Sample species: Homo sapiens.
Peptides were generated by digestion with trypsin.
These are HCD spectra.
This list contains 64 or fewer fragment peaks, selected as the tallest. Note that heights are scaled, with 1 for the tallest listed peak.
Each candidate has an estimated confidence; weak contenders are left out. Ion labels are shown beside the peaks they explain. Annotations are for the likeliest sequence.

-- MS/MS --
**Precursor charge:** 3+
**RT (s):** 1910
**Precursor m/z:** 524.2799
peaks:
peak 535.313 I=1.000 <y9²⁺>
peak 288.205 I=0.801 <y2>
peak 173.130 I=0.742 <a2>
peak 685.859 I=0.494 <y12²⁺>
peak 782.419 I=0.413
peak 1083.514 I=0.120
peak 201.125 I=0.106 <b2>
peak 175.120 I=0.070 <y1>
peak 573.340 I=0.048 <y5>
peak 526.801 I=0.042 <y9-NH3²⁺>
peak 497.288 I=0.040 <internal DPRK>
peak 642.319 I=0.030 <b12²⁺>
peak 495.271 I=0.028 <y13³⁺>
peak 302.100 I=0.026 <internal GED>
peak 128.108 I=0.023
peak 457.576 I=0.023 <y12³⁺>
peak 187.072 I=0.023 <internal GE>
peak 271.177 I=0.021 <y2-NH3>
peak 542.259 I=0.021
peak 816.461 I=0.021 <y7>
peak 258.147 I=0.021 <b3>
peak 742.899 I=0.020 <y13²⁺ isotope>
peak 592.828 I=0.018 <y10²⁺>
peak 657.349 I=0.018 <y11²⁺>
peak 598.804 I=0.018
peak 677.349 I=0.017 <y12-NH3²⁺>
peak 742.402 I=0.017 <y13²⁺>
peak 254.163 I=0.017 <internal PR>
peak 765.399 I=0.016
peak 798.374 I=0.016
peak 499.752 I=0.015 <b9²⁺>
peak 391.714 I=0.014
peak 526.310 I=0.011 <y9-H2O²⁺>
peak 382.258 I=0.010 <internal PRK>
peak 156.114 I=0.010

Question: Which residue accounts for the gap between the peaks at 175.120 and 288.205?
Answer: That is a gap of 113.085, so it matches leucine or isoleucine (L/I) (residue mass 113.084).

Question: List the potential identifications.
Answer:
* SLGEDPRKDVADIR (99%)